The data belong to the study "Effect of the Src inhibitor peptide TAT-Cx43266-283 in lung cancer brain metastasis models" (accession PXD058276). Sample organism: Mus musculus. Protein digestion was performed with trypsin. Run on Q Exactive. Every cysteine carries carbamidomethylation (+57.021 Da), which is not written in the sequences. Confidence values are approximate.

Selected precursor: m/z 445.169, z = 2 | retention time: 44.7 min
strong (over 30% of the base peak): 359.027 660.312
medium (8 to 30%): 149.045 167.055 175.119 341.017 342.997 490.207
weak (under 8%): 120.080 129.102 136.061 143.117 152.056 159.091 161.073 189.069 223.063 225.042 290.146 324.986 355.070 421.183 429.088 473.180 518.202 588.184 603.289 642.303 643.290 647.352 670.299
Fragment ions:
660.312 → y6-H3PO4
490.207 → y4-H3PO4
175.119 → y1
603.289 → y5-H3PO4
189.069 → b2
421.183 → y3
290.146 → y2
161.073 → a2
588.184 → y4
Candidates, best first: {"MGLS[Phospho]MDR": "99%"}
Matched intensity: 29% | Bond coverage: 5 of 6 | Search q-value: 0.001 | Observed mass: 888.323 Da | Stretches of unproven order: M1-G2